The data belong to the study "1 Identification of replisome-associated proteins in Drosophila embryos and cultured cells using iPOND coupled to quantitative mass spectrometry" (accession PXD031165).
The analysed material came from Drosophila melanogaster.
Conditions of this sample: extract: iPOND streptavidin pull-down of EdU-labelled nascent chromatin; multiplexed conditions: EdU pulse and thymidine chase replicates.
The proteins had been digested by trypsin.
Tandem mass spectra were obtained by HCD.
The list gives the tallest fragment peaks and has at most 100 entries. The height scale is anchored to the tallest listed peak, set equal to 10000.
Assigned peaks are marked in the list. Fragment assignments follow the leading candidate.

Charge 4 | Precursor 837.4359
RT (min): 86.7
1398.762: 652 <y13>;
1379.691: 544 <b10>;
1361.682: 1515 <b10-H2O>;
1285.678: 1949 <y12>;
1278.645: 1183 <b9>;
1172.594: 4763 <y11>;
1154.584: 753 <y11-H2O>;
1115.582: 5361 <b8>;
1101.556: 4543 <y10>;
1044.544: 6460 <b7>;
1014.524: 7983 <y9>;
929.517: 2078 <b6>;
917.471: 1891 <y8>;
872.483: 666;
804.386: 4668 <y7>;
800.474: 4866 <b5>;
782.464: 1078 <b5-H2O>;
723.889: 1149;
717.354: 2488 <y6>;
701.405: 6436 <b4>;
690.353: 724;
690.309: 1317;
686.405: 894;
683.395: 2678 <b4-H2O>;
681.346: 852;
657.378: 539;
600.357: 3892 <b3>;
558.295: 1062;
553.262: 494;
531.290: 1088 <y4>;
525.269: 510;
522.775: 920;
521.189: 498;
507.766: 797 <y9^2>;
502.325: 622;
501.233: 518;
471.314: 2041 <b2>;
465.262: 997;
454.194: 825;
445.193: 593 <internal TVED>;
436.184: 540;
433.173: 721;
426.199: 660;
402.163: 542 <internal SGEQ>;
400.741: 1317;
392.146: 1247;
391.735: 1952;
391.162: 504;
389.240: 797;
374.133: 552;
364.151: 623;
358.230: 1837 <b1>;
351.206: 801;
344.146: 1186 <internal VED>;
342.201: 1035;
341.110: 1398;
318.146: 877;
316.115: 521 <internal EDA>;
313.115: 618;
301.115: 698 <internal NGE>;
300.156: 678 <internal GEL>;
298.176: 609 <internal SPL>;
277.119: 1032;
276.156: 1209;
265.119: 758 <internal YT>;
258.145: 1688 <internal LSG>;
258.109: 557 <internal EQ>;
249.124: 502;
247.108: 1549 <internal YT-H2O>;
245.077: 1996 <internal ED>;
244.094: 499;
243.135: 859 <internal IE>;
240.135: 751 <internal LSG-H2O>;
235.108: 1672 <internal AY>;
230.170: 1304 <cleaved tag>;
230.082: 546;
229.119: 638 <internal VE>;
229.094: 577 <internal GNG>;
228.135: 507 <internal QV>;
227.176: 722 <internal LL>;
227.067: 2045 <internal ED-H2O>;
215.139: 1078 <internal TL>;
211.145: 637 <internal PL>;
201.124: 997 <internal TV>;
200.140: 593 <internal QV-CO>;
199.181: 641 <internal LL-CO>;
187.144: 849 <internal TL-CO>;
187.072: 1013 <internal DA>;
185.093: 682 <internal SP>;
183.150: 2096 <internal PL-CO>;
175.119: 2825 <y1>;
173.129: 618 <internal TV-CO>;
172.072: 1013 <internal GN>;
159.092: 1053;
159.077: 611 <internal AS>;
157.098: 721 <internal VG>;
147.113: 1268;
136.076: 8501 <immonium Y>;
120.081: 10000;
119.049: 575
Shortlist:
* [+229.1629]-QIETVEDAYTLVGNGELLASPLSGEQVER: firm
Bond coverage: 20 of 28 | Source protein: Ribonuclease Z, mitochondrial (RNaseZ, Q8MKW7) | Position in protein: 565-593 | Precursor neutral mass: 3345.714 Da | Order not shown by the fragments: L11-E16, G24-E25, Q26-E28